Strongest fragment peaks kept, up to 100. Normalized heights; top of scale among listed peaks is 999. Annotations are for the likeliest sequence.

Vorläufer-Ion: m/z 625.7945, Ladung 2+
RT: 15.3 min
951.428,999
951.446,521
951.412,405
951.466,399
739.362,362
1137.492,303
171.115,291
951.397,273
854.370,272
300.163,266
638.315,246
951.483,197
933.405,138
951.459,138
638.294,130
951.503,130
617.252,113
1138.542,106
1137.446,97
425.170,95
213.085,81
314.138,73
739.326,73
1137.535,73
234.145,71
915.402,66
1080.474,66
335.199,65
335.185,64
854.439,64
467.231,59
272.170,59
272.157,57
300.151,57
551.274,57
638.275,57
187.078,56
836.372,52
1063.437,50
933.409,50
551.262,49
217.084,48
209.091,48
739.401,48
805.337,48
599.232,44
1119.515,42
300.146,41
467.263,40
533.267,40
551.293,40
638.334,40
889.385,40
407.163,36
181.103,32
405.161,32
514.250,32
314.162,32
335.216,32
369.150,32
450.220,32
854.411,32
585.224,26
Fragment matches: 171.115 b2; 234.145 y2; 272.157 a3; 300.151 b3; 314.138 int. PDT; 335.199 y3; 405.161 int. DTST; 450.220 y4; 533.267 y5-H2O; 551.262 y5; 638.294 y6; 739.362 y7; 836.372 y8-H2O; 854.370 y8; 933.409 y9-H2O; 951.428 y9; 1063.437 y10-NH3; 1080.474 y10; 1119.515 y11-H2O; 1137.492 y11
Sequence: IGEPDTSTDTSK [99%]
Molecular formula: C50H83N13O24; Calculated mass: 1249.5674 Da; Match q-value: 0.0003; Precursor neutral mass: 1249.574 Da; Residues the ladder does not order: S11-K12

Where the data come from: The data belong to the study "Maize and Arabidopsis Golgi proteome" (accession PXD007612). The study's record names Arabidopsis thaliana and Zea mays. The digesting enzyme was trypsin. Data were collected on TripleTOF 5600.